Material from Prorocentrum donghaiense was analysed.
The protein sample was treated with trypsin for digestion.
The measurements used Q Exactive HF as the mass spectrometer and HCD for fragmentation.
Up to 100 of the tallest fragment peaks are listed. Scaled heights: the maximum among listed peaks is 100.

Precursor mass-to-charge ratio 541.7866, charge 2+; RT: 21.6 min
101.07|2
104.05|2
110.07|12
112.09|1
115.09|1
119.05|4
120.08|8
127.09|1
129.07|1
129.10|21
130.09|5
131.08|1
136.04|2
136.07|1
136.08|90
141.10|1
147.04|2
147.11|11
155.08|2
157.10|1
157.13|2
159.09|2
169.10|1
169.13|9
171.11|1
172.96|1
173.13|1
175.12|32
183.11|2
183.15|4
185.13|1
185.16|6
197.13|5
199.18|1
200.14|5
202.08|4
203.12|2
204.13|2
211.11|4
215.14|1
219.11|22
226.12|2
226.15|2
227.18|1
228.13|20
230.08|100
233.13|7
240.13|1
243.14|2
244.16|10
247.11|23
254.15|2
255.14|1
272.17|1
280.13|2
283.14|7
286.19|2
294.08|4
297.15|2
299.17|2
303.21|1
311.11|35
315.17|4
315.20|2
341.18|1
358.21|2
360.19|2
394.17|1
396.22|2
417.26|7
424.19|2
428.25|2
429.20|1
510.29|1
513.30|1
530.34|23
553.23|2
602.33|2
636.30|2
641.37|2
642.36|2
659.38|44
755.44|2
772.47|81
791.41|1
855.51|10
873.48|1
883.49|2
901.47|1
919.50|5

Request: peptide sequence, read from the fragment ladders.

Precursor m/z 541.7866 at 2+ works out to 1081.559 Da neutral mass.

y-ion series, C-terminus onward, starting at 19.018 (water plus a proton):
y1 175.12: +156.10 = R
y2 303.21: +128.09 = K
y3 417.26: +114.05 = N
y4 530.34: +113.08 = L/I
y5 659.38: +129.04 = E
y6 772.47: +113.09 = L/I
y7 919.50: +147.03 = M(+15.99)
Delta (MH+ - last y): 163.07 = Y

Starting from a proton (1.007), the b series reads from the N-terminus:
b2 311.11: +310.10 = a gap that may be M(+15.99) + Y (this step gives no order)
b3 424.19: +113.08 = L/I
b4 553.23: +129.04 = E

The spectrum is assigned to YM(ox)IELNKR, calculated mass 1081.559 Da. The mass differences alone cannot distinguish L from I.

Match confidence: very strong, 99%
Marked peaks: y1 = 175.12; y2 = 303.21; y3 = 417.26; y4 = 530.34; y5 = 659.38; y6 = 772.47; y7 = 919.50; b2 = 311.11; b3 = 424.19; b4 = 553.23; y2-17 = 286.19; y5-18 = 641.37; y6-17 = 755.44; b2-64 = 247.11; b3-64 = 360.19; int(LN-28) = 200.14; int(LN) = 228.13; imm. M = 104.05; imm. R-17 = 112.09; imm. Y = 136.08